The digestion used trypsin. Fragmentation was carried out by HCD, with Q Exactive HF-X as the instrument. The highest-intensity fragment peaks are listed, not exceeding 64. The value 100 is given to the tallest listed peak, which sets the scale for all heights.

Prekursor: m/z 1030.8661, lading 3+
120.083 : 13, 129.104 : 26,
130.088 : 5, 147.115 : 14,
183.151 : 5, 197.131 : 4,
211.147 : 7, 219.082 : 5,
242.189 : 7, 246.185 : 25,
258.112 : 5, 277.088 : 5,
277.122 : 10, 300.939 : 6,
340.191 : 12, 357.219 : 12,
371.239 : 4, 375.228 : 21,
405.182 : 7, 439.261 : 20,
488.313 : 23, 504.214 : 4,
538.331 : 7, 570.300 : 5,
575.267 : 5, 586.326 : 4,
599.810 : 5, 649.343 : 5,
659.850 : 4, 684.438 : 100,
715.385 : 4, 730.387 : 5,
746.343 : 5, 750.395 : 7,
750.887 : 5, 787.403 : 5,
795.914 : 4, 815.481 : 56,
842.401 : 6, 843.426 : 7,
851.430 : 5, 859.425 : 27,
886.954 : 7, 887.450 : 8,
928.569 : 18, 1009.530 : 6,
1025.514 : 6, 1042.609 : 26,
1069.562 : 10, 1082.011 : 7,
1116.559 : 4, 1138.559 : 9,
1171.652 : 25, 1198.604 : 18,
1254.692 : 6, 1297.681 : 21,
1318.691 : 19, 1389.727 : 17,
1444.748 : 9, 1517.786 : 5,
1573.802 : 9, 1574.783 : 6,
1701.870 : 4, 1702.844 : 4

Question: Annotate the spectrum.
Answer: 147.115: y_1 +K | 246.185: y_2 +V | 375.228: y_3 +E | 488.313: y_4 +L | 684.438: y_6 +PV | 815.481: y_7 +M | 928.569: y_8 +I | 1042.609: y_9 +N | 1171.652: y_10 +E | 586.326: y_10^2+ | 1318.691: y_11 +M(+15.99) | 659.850: y_11^2+ | 1389.727: y_12 +A | 1517.786: y_13 +Q | 242.189: b_2 +IK | 730.387: b_7 | 859.425: b_8 +E | 1069.562: b_10 +PL | 1198.604: b_11 +E | 599.810: b_11^2+ | 1297.681: b_12 +V | 649.343: b_12^2+ | 1444.748: b_13 +F | 1573.802: b_14 +E | 787.403: b_14^2+ | 1701.870: b_15 +Q | 851.430: b_15^2+ | 886.954: b_16^2+ +A | 1082.011: b_19^2+ +M(+15.99)EN | 1138.559: b_20^2+ +I | 129.104: y_1-18 | 130.088: y_1-17 | 357.219: y_3-18 | 1254.692: y_11-64 | 750.395: y_13-18^2+ | 750.887: y_13-17^2+ | 842.401: b_8-17 | 1009.530: precursor-64^3+ | 183.151: int PL-28 | 197.131: int PV | 211.147: int PL | 219.082: int AM(+15.99) | 258.112: int EQ | 277.088: int M(+15.99)E | 277.122: int FE | 340.191: int EPL | 405.182: int FEQ | 439.261: int PLEV | 538.331: int PVLEV | 120.083: F immonium | 887.450: b_16^2+ isotope

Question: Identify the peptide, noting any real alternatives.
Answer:
1. IKESTGNEPLEVFEQAM(+15.99)ENIMPVLEVK, near certain, 99%

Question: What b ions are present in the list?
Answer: b2, b7, b8, b10, b11, b12, b13, b14, b15, b16, b19 and b20.

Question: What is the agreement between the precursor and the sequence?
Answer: The m/z calculates to 1030.8506, so the error is +15.0 ppm.

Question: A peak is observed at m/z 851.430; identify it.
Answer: That's b_15^2+ at m/z 851.430, in other words the first 15 residues (IKESTGNEPLEVFEQ), charge 2+.

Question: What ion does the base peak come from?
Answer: m/z 684.438 is assigned as y_6, that is, the last 6 residues (PVLEVK), charge 1+.